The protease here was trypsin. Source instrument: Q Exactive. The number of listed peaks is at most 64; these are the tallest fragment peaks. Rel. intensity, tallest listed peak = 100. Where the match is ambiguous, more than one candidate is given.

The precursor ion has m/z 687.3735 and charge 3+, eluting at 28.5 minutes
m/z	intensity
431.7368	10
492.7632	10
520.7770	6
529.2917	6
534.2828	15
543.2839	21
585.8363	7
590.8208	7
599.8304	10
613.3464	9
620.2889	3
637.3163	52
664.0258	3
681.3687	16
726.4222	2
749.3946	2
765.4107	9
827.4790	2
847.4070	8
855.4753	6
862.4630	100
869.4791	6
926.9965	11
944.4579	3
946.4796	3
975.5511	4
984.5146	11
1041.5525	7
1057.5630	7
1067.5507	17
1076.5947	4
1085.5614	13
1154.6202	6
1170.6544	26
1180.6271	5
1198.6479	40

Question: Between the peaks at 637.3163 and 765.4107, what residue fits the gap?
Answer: The match is lysine (K): gap 128.0944, residue mass 128.0950.

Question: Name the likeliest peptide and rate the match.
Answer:
1. KVRNDLEETLPKPYMAR (0.99)

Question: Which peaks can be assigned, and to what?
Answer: 862.4630 [y7], 637.3163 [y5], 1198.6479 [b10], 1170.6544 [a10], 543.2839 [b9^2], 1067.5507 [b9-18], 681.3687 [parent-18^3], 534.2828 [b9-18^2], 1085.5614 [b9], 984.5146 [b8], 431.7368 [y7^2], 599.8304 [b10^2], 492.7632 [b8^2], 765.4107 [y6], 613.3464 [b5], 590.8208 [b10-18^2], 1057.5630 [a9], 855.4753 [b7], 1180.6271 [b10-18], 975.5511 [y8], 1076.5947 [y9], 620.2889 [y5-17], 726.4222 [b6], 827.4790 [a7]